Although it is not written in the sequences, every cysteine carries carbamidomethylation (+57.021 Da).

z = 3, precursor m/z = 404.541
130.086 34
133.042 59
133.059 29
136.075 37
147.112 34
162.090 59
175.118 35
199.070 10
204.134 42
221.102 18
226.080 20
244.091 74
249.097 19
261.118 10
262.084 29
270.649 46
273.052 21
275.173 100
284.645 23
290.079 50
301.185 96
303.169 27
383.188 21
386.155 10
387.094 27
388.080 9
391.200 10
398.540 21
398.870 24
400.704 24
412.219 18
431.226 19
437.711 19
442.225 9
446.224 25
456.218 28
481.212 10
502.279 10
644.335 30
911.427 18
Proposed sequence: [Delta:H(2)C(2)]-LYQHSQQPGK (fairly confident, 90%)
Modified residues: an acetaldehyde adduct on the N-terminus | Explained intensity: 51% | Cleavages seen: 6 of 9 | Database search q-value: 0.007 | Source protein: Latent-transforming growth factor beta-binding protein 1 (LTBP1, Q14766) | Organism: Homo sapiens | Neutral mass: 1210.601 Da | Order taken from the database: L1-Y2, S5-Q7
Peak annotations: 130.086 = y1-NH3, 136.075 = imm Y, 147.112 = y1, 204.134 = y2, 275.173 = a2, 284.645 = b4²⁺, 301.185 = y3, 303.169 = b2, 383.188 = b6-H2O²⁺, 391.200 = y7²⁺, 398.540 = precursor-H2O³⁺, 398.870 = precursor-NH3³⁺, 412.219 = y4-NH3, 431.226 = b3, 446.224 = y8-H2O²⁺, 456.218 = b7²⁺, 481.212 = QHSQ internal, 644.335 = y6, 911.427 = b7

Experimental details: Material from Homo sapiens was analysed. The sample: strain: HEK293T; material: recombinant protein purified from conditioned medium; genotype: wild type; protein: LTBP1. Cleaved with trypsin. Mass spectrometer Q Exactive, fragmentation HCD.